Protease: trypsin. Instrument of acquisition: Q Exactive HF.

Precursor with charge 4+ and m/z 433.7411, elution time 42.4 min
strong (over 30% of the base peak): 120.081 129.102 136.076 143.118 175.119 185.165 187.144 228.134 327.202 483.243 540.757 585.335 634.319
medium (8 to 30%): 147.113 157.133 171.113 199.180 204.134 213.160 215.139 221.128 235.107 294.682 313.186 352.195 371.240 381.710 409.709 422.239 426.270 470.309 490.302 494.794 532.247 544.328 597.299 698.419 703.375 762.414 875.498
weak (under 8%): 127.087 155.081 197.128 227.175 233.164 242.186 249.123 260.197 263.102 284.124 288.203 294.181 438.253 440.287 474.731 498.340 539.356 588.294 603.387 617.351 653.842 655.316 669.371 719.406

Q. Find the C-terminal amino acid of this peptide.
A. Arginine, symbol R.

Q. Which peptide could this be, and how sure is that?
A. INVVILDFDDEKRR [firm]

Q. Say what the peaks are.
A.
m/z 175.119: y1
m/z 294.682: y4²⁺
m/z 352.195: y5²⁺
m/z 409.709: y6²⁺
m/z 483.243: y7²⁺
m/z 540.757: y8²⁺
m/z 597.299: y9²⁺
m/z 653.842: y10²⁺
m/z 228.134: b2
m/z 327.202: b3
m/z 426.270: b4
m/z 539.356: b5
m/z 474.731: y7-NH3²⁺
m/z 532.247: y8-NH3²⁺
m/z 588.294: y9-H2O²⁺
m/z 313.186: int. NVV
m/z 120.081: imm. F

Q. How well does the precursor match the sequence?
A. Calculation gives m/z 433.7402, hence an error of +2.2 ppm.